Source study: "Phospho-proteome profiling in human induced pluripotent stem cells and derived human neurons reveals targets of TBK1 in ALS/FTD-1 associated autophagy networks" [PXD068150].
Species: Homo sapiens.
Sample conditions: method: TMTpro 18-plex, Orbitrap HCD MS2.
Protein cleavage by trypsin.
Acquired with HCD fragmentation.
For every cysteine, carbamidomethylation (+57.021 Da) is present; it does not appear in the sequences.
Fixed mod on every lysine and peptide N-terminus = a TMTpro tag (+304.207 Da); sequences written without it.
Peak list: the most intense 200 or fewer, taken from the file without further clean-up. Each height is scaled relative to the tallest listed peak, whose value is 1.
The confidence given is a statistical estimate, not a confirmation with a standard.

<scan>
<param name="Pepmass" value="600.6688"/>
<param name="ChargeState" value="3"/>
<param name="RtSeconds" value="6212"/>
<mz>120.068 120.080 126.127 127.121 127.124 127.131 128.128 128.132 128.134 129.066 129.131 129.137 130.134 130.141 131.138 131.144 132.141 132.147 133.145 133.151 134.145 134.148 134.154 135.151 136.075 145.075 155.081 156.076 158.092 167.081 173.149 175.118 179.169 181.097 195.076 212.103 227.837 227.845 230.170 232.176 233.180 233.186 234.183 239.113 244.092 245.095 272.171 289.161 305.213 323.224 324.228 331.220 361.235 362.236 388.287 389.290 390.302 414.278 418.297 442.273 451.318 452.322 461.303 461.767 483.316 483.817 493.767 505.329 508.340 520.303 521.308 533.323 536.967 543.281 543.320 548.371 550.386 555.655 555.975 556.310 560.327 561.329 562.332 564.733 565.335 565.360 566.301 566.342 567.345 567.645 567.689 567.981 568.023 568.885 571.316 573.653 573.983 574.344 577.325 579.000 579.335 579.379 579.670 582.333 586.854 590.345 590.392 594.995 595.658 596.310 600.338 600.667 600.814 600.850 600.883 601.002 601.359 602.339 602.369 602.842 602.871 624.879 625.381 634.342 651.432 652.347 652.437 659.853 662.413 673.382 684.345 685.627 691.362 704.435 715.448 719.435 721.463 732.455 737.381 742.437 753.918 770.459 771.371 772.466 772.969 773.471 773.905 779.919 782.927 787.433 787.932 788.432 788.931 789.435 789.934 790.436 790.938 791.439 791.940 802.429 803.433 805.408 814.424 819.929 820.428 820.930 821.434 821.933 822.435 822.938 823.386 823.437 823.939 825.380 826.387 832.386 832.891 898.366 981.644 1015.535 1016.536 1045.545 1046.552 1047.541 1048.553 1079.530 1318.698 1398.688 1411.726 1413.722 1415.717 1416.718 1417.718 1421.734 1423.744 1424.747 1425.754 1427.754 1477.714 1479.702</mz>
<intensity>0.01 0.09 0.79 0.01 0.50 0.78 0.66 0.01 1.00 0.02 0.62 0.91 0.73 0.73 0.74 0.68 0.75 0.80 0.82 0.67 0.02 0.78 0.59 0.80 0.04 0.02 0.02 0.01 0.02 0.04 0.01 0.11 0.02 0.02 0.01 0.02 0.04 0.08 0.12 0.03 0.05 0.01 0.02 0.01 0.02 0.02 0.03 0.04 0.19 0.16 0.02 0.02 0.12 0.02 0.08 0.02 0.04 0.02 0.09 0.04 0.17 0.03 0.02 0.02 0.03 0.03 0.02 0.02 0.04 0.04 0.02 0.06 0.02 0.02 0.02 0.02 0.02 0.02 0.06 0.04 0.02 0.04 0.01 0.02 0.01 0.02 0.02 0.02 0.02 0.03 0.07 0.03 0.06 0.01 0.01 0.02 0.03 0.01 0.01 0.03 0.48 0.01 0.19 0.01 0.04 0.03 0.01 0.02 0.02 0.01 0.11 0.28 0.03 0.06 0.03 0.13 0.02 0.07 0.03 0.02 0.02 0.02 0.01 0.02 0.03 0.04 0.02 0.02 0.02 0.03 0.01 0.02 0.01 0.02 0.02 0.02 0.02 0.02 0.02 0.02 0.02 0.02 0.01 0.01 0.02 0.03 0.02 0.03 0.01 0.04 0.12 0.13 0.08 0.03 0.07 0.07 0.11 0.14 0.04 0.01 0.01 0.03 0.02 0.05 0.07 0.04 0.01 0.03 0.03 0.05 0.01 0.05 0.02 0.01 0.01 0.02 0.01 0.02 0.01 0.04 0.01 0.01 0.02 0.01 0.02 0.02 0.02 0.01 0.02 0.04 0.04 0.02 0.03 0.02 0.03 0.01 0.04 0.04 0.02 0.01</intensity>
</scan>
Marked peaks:
451.318 → y1
721.463 → y3
361.235 → y3(2+)
634.342 → y8(2+)
418.297 → b1
533.323 → b2
590.345 → b3
737.381 → b4
1079.530 → b7
590.392 → y2-NH3
704.435 → y3-NH3
602.339 → y8-CH4SO(2+)
1318.698 → y9-CH4SO
673.382 → b4-CH4SO
1015.535 → b7-CH4SO
390.302 → a1
505.329 → a2
579.335 → parent-CH4SO(3+)
594.995 → parent-NH3(3+)
600.667 → parent(3+)
305.213 → whole tag
126.127 → tag reporter
127.121 → tag reporter
127.124 → tag reporter
127.131 → tag reporter
128.128 → tag reporter
128.132 → tag reporter
128.134 → tag reporter
129.131 → tag reporter
129.137 → tag reporter
130.134 → tag reporter
130.141 → tag reporter
131.138 → tag reporter
131.144 → tag reporter
132.141 → tag reporter
132.147 → tag reporter
133.145 → tag reporter
133.151 → tag reporter
134.145 → tag reporter
134.148 → tag reporter
134.154 → tag reporter
135.151 → tag reporter
452.322 → y1+i
579.670 → parent-CH4SO(3+)+i
602.842 → y8-CH4SO(2+)+i
1016.536 → b7-CH4SO+i
Top candidate: IDGM(ox)LNDNRK
Reliability: 0.90
Next best: none close
Mass error: -0.6 ppm | Intensity explained: 76% | Bonds covered: 6 of 9 | Protein: Glutamine and serine-rich protein 1 (QSER1, Q2KHR3) | Taxon: Homo sapiens | Measured neutral mass: 1798.985 Da | Residues the ladder does not order: L5-D7, N8-R9